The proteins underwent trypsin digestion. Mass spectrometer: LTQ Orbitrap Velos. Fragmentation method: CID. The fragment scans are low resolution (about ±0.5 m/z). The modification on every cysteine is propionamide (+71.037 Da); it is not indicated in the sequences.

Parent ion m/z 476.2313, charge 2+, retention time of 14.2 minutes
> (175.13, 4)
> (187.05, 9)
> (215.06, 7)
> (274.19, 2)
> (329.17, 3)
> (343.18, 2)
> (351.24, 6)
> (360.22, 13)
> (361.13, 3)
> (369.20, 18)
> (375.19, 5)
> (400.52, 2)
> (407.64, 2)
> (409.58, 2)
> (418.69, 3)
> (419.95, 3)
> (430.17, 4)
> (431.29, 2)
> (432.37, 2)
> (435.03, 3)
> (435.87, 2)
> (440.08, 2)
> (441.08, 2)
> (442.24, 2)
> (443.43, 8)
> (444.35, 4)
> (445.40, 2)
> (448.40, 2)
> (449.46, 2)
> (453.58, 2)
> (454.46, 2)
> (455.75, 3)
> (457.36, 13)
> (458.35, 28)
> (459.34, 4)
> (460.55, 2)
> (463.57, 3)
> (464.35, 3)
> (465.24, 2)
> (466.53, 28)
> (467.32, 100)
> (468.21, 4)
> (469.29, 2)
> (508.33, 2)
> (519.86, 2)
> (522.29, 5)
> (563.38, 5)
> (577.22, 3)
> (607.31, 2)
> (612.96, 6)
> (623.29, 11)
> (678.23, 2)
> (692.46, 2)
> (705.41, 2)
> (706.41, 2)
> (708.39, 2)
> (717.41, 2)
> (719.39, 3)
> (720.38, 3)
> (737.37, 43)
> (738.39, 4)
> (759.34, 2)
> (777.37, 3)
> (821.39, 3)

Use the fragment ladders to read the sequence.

The precursor sits at m/z 476.2313 with charge 2+, so the neutral mass is 950.448 Da.

We read the y series from the C-terminus, starting from water plus a proton (19.018):
y1 175.13: +156.11 = R
y2 274.19: +99.06 = V
y3 375.19: +101.00 = T
y4 522.29: +147.10 = a gap consistent with F, or M(+15.99)
y5 623.29: +101.00 = T
y6 737.37: +114.08 = N
The last y ion falls 214.09 short of MH+, which corresponds to a gap (could be D + V, or L/I + T, in either order)

b series | from N-terminus | start H+ (1.007):
b2 215.06: +214.05 = a gap (could be D + V, or L/I + T, in either order)
b3 329.17: +114.11 = N
b4 430.17: +101.00 = T
b5 577.22: +147.05 = a gap consistent with F, or M(+15.99)
b7 777.37: +200.15 = a gap (could be A + E, or L/I + S, or T + V, in either order)
The whole peptide (MH+ - H2O) lies 156.07 above the last b ion, matching R

Putting the steps together: <gap 214.05>NT<gap 147.05>TVR. This is not a full sequence.

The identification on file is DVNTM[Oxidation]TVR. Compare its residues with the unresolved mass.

214.05: DV, 214.095 by calculation
147.05: M[Oxidation], 147.035 by calculation
Whole peptide: calculated 950.449 Da, measured 950.448.

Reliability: almost certain, 99%
Labelled peaks: 175.13 is y(1); 187.05 is a(2); 215.06 is b(2); 274.19 is y(2); 329.17 is b(3); 360.22 is y(6)-H2O++; 369.20 is y(6)++; 375.19 is y(3); 418.69 is y(7)++; 430.17 is b(4); 467.32 is p-H2O++; 522.29 is y(4); 577.22 is b(5); 623.29 is y(5); 719.39 is y(6)-H2O; 737.37 is y(6); 738.39 is y(6) isotope; 759.34 is b(7)-H2O; 777.37 is b(7)